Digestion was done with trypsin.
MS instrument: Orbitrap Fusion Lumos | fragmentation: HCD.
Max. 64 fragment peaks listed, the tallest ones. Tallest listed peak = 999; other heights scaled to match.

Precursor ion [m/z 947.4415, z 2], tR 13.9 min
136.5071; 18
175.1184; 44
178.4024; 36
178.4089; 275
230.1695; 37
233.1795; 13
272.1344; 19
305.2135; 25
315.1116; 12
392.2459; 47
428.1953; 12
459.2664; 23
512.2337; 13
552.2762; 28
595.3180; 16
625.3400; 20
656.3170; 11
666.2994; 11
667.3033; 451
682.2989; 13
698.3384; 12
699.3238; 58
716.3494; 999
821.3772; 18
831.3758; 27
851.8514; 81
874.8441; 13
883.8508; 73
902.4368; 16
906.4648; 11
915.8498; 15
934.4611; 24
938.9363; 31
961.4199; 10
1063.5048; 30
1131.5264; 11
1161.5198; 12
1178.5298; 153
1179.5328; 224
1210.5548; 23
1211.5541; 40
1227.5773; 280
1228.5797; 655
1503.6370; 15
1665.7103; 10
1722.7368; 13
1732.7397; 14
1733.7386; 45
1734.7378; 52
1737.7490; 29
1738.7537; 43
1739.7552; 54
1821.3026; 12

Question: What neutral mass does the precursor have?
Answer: The expression (m/z − 1.00728) × 2 evaluates to 1892.868 Da.

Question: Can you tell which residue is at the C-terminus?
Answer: Arginine (R).

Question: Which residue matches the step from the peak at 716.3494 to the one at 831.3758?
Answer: The distance between the peaks is 115.0264, which fits the residue mass of aspartate (D), 115.0269.

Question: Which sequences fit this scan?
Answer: [+304.2071]-SC[+57.0215]DPGLEDPC[+57.0215]GLNR
How sure: high, 99%

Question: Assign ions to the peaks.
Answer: 175.12 -> y1+, 272.13 -> y2-NH3+, 305.21 -> tag ion, 315.11 -> internal-PC[+57.0215]G, 392.25 -> b1+, 428.20 -> internal-PC[+57.0215]GL, 459.27 -> y4+, 512.23 -> internal-PGLED, 552.28 -> b2+, 667.30 -> b3+, 699.32 -> y6-NH3+, 716.35 -> y6+, 821.38 -> b5+, 831.38 -> y7+, 906.46 -> a6+, 934.46 -> b6+, 1063.50 -> b7+, 1178.53 -> b8+, 1210.55 -> y11-NH3+, 1227.58 -> y11+

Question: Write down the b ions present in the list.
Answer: b1, b2, b3, b5, b6, b7 and b8.

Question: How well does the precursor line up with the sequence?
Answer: Calculated m/z: 947.4413; error: +0.2 ppm.